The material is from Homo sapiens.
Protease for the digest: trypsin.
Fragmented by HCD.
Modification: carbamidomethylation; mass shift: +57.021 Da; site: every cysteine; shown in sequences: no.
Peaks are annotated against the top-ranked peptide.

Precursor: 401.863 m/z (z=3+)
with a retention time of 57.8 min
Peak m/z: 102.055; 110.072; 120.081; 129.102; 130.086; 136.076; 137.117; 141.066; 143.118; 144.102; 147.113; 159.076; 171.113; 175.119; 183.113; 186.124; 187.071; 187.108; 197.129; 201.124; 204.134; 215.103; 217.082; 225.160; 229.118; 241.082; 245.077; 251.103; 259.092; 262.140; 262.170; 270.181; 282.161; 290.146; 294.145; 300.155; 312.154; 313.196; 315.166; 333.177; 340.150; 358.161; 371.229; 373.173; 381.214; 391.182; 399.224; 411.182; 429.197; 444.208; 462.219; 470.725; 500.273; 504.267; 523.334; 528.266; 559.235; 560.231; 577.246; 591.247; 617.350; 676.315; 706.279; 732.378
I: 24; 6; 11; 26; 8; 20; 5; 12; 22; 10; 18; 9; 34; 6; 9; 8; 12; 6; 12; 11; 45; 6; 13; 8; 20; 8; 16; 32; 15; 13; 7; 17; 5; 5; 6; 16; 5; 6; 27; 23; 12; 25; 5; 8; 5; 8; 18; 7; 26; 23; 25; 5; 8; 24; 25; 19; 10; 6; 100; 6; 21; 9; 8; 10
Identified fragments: 102.055 is imm E; 129.102 is y1-H2O; 130.086 is y1-NH3; 143.118 is a2; 147.113 is y1; 159.076 is int. EG-CO; 171.113 is b2; 186.124 is y2-H2O; 187.071 is int. EG; 187.108 is y2-NH3; 201.124 is int. VE-CO; 204.134 is y2; 215.103 is int. VD; 217.082 is int. DE-CO; 229.118 is int. VE; 241.082 is int. EE-H2O; 245.077 is int. DE; 259.092 is int. EE; 270.181 is b3; 300.155 is int. AVE; 315.166 is y3-H2O; 333.177 is y3; 340.150 is int. VEE-H2O; 358.161 is int. VEE; 371.229 is a4; 381.214 is b4-H2O; 399.224 is b4; 429.197 is int. AVEE; 444.208 is y4-H2O; 462.219 is y4; 500.273 is a5; 528.266 is b5; 559.235 is y5-H2O; 577.246 is y5; 676.315 is y6
Interpretation: VAVEEVDEEGK 99%
Modified residues: none
Explained intensity: 69%
Backbone bonds with an ion: 9 of 10
Source protein: Prelamin-A/C (LMNA, P02545)
Residues: 440-450
Species: Homo sapiens